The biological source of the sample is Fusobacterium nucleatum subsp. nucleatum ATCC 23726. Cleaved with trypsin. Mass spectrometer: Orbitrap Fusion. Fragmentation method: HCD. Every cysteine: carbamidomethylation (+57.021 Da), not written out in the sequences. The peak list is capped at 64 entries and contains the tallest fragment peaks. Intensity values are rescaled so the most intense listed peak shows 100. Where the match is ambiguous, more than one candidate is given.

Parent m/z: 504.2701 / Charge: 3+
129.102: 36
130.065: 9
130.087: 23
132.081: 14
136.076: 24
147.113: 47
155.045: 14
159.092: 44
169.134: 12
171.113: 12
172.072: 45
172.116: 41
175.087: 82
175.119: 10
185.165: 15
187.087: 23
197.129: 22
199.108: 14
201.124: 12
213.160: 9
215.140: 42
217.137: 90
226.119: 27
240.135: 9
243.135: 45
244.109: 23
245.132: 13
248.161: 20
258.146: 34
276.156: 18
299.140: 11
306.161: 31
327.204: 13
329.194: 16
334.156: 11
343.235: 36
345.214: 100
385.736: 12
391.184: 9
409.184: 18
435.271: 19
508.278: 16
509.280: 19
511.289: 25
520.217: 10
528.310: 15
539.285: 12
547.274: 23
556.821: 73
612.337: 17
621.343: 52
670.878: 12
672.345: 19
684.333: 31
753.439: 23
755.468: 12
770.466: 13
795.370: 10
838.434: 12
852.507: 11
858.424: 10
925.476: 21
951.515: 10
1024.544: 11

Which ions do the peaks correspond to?
a2 = 217.137, y1 = 147.113, y1-H2O = 129.102, y2-H2O = 258.146, y6 = 684.333, y5 = 547.274, y1-NH3 = 130.087, y8 = 925.476, y2 = 276.156, int HGVD = 409.184, b2 = 245.132, y6-NH3²⁺ = 334.156, y9 = 1024.544, y7-NH3 = 795.370, y3 = 391.184

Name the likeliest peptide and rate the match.
  MLELVLQHGVDEK | firm

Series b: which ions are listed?
b2.

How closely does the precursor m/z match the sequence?
The calculated value is m/z 504.2693, and the resulting error is +1.6 ppm.